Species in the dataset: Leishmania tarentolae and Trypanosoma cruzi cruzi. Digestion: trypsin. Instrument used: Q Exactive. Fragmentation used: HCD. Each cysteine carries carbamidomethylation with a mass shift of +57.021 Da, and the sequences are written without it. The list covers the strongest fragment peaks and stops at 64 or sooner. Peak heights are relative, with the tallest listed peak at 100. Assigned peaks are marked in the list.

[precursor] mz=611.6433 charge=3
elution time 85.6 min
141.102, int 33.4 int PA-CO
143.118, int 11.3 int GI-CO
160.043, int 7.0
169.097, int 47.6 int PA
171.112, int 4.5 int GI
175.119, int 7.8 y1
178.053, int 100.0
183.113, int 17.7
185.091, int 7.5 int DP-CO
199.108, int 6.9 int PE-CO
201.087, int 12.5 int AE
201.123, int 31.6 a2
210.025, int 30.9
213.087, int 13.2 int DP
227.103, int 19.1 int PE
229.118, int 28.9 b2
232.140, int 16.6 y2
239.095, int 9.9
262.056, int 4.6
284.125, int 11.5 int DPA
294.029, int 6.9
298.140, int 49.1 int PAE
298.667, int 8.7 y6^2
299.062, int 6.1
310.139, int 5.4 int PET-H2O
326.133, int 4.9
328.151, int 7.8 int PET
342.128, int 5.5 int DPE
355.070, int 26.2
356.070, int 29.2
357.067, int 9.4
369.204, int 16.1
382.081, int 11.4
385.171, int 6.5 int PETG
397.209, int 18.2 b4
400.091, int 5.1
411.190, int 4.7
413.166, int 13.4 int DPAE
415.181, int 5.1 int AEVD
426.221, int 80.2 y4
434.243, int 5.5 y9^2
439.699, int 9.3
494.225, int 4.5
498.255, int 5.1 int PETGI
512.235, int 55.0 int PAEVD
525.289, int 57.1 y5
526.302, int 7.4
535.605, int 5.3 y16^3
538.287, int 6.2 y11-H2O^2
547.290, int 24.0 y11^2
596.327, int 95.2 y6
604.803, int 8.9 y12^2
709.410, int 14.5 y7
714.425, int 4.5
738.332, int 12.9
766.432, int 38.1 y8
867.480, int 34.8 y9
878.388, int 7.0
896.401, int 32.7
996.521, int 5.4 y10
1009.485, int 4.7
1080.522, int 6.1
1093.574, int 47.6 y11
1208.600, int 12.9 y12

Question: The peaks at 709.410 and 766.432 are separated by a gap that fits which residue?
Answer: The interval measures 57.022 and matches glycine (G), residue mass 57.021.

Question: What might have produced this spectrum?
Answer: IDPAEVDPETGIAVGHGR, probability 0.99